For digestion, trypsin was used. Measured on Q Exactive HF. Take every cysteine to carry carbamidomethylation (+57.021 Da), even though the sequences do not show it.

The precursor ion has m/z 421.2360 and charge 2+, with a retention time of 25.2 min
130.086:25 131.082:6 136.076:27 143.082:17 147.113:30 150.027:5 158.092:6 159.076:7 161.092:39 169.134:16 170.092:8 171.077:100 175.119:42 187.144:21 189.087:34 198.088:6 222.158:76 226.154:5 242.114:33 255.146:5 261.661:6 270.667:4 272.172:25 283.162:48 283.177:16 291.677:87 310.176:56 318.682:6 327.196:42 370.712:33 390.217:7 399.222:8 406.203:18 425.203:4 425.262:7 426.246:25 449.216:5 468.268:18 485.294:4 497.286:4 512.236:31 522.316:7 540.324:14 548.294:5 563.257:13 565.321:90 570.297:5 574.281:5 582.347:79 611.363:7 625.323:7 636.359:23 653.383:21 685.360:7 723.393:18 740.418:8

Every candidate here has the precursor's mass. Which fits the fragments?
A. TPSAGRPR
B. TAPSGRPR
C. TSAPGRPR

The answer is C, TSAPGRPR.

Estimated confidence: 99%
Fragment ions:
175.12,y1+
272.17,y2+
485.29,y4+
582.35,y5+
291.68,y5++
653.38,y6+
327.20,y6++
740.42,y7+
370.71,y7++
189.09,b2+
570.30,b6+
158.09,y1-NH3+
255.15,y2-NH3+
468.27,y4-NH3+
565.32,y5-NH3+
283.16,y5-NH3++
636.36,y6-NH3+
318.68,y6-NH3++
723.39,y7-NH3+
171.08,b2-H2O+
242.11,b3-H2O+
161.09,a2+
131.08,internal SA-CO
159.08,internal SA